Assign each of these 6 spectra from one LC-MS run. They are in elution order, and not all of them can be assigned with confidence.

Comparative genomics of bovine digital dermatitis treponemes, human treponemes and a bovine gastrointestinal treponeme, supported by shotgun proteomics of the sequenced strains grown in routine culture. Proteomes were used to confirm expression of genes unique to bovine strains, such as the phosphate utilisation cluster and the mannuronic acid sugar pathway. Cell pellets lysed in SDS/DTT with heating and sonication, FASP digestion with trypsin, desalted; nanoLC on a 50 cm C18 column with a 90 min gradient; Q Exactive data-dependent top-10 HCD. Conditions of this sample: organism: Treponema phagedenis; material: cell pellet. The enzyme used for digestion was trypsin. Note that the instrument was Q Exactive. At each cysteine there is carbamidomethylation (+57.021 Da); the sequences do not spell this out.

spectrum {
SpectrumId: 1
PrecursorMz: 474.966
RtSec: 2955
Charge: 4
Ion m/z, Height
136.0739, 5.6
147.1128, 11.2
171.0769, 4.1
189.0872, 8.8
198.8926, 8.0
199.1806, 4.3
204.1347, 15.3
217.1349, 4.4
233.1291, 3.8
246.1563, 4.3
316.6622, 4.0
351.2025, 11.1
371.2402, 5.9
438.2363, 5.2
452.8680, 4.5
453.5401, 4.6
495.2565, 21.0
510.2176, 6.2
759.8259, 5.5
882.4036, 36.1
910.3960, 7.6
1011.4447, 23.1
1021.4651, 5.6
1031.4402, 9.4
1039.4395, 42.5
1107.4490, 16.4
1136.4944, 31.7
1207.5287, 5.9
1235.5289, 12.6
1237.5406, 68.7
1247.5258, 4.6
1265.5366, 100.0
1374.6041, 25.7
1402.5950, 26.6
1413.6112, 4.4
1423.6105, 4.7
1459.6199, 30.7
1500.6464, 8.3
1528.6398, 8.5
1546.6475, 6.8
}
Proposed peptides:
- SEQGFIPLEPEHGSFGK and a calcium ion in place of two protons (+37.947 Da), position not fixed by the fragments (confidence 90%)
From protein: META domain-containing protein (FUT82_14240, A0A0B7GWS9)
Fragment ions: 147.1128 = y1, 189.0872 = a2, 204.1347 = y2, 316.6622 = y6^2, 351.2025 = y3, 438.2363 = y4, 495.2565 = y5, 1011.4447 = a9, 1039.4395 = b9, 1136.4944 = b10, 1235.5289 = y11, 1237.5406 = a11, 1247.5258 = b11-18, 1265.5366 = b11, 1374.6041 = a12, 1402.5950 = b12, 1459.6199 = b13, 1528.6398 = b14-18, 1546.6475 = b14

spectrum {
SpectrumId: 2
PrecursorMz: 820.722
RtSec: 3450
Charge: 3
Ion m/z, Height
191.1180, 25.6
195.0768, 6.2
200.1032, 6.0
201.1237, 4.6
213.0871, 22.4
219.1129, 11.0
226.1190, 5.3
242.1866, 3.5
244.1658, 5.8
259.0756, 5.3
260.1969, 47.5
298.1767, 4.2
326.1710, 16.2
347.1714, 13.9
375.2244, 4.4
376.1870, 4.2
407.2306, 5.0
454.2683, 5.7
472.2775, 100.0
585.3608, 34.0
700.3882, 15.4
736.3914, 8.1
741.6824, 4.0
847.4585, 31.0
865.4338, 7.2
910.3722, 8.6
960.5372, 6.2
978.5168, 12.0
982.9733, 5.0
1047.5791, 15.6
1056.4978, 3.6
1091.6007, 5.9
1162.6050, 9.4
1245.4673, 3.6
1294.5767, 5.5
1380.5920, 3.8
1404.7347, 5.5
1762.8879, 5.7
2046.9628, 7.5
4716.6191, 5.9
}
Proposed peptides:
- FAQM[Oxidation]SDTQENKDSIFDIPDIK picked at isotope +2 (confidence 99%)
Monoisotopic mass: 2457.1370 Da | From protein: Lipoprotein (FUT82_06000, A0A0B7GR82)
Fragment ions: 191.1180 = a2, 200.1032 = int(AQ), 201.1237 = int(SI), 213.0871 = int(PD), 219.1129 = b2, 242.1866 = y2-18, 260.1969 = y2, 326.1710 = int(DIP), 347.1714 = b3, 375.2244 = y3, 376.1870 = int(IFD), 454.2683 = y4-18, 472.2775 = y4, 585.3608 = y5, 700.3882 = y6, 847.4585 = y7, 960.5372 = y8, 982.9733 = y17^2, 1047.5791 = y9, 1056.4978 = y18^2, 1162.6050 = y10, 1404.7347 = y12, 1762.8879 = y15

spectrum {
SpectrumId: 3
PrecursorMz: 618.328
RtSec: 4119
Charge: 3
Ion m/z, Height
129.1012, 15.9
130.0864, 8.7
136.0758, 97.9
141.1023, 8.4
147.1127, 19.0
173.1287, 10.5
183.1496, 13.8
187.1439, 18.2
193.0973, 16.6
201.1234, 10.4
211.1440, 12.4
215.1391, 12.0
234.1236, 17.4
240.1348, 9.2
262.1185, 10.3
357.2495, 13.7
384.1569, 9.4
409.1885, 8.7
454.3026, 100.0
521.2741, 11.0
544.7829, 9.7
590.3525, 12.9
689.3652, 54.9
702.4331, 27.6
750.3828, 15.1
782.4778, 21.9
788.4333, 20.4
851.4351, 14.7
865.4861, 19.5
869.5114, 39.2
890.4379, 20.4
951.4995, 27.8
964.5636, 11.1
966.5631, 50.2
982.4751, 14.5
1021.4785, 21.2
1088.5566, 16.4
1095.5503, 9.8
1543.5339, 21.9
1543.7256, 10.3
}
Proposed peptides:
- NFFNSLYPSSIQPPLK picked at isotope +1 (confidence 98%)
Monoisotopic mass: 1850.9567 Da | From protein: Uncharacterized protein (FUT82_12870, A0A0B7GZW9)
Fragment ions: 129.1012 = y1-18, 130.0864 = y1-17, 136.0758 = Y immonium, 147.1127 = y1, 173.1287 = int(SL-28), 183.1496 = int(PL-28), 201.1234 = int(SL), 211.1440 = int(PL), 234.1236 = a2, 262.1185 = b2, 357.2495 = y3, 409.1885 = b3, 454.3026 = y4, 782.4778 = y7, 869.5114 = y8, 966.5631 = y9

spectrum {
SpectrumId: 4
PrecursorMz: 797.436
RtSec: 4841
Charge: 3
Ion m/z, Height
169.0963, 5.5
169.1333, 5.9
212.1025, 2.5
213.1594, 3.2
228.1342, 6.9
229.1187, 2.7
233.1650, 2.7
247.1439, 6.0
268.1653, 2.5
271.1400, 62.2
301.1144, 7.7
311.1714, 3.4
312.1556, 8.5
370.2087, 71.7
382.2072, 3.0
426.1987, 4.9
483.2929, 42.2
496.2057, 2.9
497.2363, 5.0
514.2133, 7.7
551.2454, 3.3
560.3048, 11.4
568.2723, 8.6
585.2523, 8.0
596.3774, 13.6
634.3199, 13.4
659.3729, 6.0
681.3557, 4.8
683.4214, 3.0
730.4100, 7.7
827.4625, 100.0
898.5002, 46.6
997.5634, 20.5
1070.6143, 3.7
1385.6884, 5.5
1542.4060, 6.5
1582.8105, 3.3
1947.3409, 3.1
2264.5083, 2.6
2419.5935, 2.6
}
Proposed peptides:
- [Carbamyl]-VQVLIVNPVDSDAVAPAVNDAIK (confidence 90%)
Monoisotopic mass: 2389.2853 Da
Fragment ions: 169.0963 = int(AP), 212.1025 = int(NP), 213.1594 = int(VL), 228.1342 = int(QV), 268.1653 = int(VAP), 271.1400 = b2, 301.1144 = int(NDA), 311.1714 = int(VNP), 312.1556 = int(PVD), 370.2087 = b3, 382.2072 = int(PAVN), 426.1987 = int(NPVD), 483.2929 = b4, 497.2363 = int(PAVND), 514.2133 = int(PVDSD), 560.3048 = y5, 568.2723 = int(PAVNDA), 585.2523 = int(PVDSDA), 596.3774 = b5, 659.3729 = y6, 730.4100 = y7, 827.4625 = y8, 898.5002 = y9, 997.5634 = y10, 1385.6884 = y14

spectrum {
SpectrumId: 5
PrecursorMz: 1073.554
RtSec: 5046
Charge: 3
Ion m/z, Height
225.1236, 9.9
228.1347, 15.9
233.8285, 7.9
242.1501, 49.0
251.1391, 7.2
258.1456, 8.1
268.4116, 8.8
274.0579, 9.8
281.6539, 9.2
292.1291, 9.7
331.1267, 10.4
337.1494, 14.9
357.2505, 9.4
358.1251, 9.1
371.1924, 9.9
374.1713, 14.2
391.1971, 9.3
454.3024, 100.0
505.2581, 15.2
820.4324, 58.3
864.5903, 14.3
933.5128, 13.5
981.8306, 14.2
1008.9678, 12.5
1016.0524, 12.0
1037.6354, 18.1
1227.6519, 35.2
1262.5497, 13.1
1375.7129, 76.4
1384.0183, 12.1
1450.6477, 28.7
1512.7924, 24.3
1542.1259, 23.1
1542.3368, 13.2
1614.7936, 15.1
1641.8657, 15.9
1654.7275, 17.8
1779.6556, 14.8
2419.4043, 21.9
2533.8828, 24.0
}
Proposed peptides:
- IQEGQPFEVLIDYAHTPSSFQMLMPPIK picked at isotope +2 (confidence 60%)
Fragment ions: 225.1236 = b2-17, 242.1501 = b2, 357.2505 = y3, 371.1924 = b3, 374.1713 = int(PFE), 454.3024 = y4, 1375.7129 = y12

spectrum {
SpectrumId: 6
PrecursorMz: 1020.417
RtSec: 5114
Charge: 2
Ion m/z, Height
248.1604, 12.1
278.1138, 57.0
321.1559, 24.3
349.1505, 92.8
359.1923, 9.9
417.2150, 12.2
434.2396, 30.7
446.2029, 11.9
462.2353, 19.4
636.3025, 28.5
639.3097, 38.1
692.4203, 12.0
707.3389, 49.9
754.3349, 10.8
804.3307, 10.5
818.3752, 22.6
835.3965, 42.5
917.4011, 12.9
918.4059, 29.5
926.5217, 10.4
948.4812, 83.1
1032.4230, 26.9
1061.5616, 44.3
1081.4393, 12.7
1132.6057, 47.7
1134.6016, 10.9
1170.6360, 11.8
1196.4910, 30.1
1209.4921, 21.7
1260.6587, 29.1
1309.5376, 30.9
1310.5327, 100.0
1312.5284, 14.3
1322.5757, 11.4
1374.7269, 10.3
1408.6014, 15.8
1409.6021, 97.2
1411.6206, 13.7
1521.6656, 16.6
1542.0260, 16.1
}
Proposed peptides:
- DSAGN[Deamidated]WVNYDYDWMFR (confidence 45%)
- DSAGNWVN[Deamidated]YDYDWMFR (confidence 25%)
Same sequence; the site is what is uncertain.
Fragment ions, taking the likeliest candidate: 639.3097 = y4, 754.3349 = y5, 917.4011 = y6, 1032.4230 = y7, 1309.5376 = y9, 1408.6014 = y10